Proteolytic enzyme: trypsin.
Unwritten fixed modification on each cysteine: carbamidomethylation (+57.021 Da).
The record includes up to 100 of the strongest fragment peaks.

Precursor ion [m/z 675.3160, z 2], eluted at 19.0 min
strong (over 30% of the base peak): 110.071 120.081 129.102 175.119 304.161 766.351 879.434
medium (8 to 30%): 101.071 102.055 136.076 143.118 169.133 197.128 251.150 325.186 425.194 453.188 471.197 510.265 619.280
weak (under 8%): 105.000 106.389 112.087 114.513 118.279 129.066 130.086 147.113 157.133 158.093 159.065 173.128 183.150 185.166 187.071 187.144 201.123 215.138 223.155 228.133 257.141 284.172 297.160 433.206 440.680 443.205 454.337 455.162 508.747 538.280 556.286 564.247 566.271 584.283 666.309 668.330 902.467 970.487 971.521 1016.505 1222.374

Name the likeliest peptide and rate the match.
EGFHLFWEER
Assignment confidence: very high

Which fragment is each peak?
a1: 102.06
Imm-H: 110.07
Imm-R-NH3: 112.09
Imm-F: 120.08
y1-NH3: 158.09
y1: 175.12
b2: 187.07
HL-CO internal: 223.16
HL internal: 251.15
y2: 304.16
y3: 433.21
a4: 443.21
b4-H2O: 453.19
b4: 471.20
y7++: 508.75
a5: 556.29
b5-H2O: 566.27
b5: 584.28
y4: 619.28
p-H2O++: 666.31
y5: 766.35
y6: 879.43

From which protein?
Competence protein (AA973_05590, A0A024C9F8, Helicobacter pylori), residues 89 to 98; the same sequence is also encoded elsewhere (other genes: 12).

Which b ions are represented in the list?
b2, b4 and b5.

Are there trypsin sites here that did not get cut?
None present.